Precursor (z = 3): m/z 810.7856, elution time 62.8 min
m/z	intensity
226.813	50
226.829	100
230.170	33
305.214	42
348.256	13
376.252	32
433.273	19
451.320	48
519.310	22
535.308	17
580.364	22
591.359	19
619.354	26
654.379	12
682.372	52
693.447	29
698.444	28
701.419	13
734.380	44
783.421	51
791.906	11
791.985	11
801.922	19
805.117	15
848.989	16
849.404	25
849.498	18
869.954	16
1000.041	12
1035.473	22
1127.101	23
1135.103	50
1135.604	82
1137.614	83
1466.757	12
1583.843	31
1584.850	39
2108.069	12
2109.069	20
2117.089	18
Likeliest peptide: [TMTpro]-AGWN[Deamidated]DADK[TMTpro]NGVLEK[TMTpro] 0.99
Modifications: a TMTpro tag on the N-terminus, deamidation on N4, a TMTpro tag on K8 and a TMTpro tag on K14
Chemical formula: C89[13C]21H175N21[15N]6O33
Monoisotopic mass: 2429.3372 Da
Bond coverage: 9 of 13
Protein's organism: Bdellovibrio bacteriovorus
Neutral mass: 2429.335 Da
Interpreted peaks:
mz,ion
451.32,y(1)
580.36,y(2)
693.45,y(3)
698.44,y(7)(2+)
848.99,y(10)(2+)
376.25,b(1)
433.27,b(2)
619.35,b(3)
734.38,b(4)
849.40,b(5)
1035.47,b(7)
348.26,a(1)
591.36,a(3)
805.12,precursor-17(3+)
305.21,intact tag
849.50,y(10)(2+) 13C

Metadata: The protein sample was treated with trypsin for digestion. Acquisition was done on Orbitrap Fusion Lumos.